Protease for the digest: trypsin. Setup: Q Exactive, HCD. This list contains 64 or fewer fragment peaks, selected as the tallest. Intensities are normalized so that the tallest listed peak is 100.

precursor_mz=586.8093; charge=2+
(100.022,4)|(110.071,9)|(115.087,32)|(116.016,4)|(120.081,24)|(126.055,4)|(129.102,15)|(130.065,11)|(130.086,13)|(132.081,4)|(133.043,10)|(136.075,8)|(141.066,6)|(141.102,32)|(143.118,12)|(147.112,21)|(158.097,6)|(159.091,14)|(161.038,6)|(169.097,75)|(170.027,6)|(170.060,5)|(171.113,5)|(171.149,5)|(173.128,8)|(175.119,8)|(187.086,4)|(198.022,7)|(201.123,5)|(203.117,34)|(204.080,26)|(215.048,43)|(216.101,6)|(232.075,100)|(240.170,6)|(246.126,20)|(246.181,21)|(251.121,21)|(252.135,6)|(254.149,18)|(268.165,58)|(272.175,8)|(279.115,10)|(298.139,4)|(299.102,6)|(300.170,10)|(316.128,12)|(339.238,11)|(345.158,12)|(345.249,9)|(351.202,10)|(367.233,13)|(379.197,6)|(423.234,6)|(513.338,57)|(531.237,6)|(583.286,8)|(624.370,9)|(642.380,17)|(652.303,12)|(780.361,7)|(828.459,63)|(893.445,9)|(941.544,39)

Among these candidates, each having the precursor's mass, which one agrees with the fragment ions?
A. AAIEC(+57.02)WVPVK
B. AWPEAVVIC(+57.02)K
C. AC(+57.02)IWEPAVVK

C, which is AC(+57.02)IWEPAVVK. Matched b and y ions stand at 2 for A, 1 for B and 10 for C.

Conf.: 0.99
Ion assignments:
129.102	y1-H2O
130.086	y1-NH3
133.043	imm C(cam)
147.112	y1
159.091	imm W
204.080	a2
232.075	b2
246.181	y2
268.165	int(PAV)
298.139	int(EPA)
345.158	b3
345.249	y3
367.233	int(PAVV)
513.338	y5
531.237	b4
624.370	y6-H2O
642.380	y6
828.459	y7
941.544	y8